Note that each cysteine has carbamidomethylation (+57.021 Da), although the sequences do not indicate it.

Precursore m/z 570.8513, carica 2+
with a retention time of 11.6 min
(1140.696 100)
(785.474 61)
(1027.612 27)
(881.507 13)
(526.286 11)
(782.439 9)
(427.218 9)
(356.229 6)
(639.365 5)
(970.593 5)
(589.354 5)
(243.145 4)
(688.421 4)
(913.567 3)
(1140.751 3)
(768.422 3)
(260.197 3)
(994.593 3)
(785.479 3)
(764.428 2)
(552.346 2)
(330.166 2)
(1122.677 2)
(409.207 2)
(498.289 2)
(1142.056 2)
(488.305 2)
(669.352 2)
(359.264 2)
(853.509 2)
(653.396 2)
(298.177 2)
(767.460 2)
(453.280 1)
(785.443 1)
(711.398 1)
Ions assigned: 260.197 [y2 +IK], 359.264 [y3 +V], 488.305 [y4 +E], 589.354 [y5 +T], 688.421 [y6 +V], 785.479 [y7 +P], 913.567 [y8 +K], 970.593 [y9 +G], 1027.612 [y10 +G], 356.229 [b4], 453.280 [b5 +P], 552.346 [b6 +V], 653.396 [b7 +T], 782.439 [b8 +E], 881.507 [b9 +V], 994.593 [b10 +I], 767.460 [y7-H2O], 764.428 [b8-H2O], 853.509 [a9], 1140.696 [parent], 243.145 [int(GGK)], 298.177 [int(PVT)], 330.166 [int(VTE)], 427.218 [int(PVTE)], 526.286 [int(PVTEV)], 639.365 [int(PVTEVI)]
Assignment: IGGKPVTEVIK
Conf.: confident, 99%
Mods: none
Elemental formula: C52H93N13O15
Calculated mass: 1139.6914 Da
Backbone bonds with an ion: 10 of 10
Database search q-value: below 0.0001
Protein: Malate dehydrogenase (mdh, B2UKY5)
Position in protein: 200-210
Neutral mass: 1139.688 Da
Residues whose order the peaks leave open: none

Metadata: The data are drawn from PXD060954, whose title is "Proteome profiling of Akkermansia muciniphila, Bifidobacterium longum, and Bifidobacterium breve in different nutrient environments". Organism(s): Akkermansia muciniphila ATCC BAA-835. The sample: strain: ATCC BAA-835; treatment: monoculture; medium: BHI base medium; material: cell pellet; time: 24 h. Proteins were proteolysed with trypsin. Measurements were performed with timsTOF Pro as the instrument.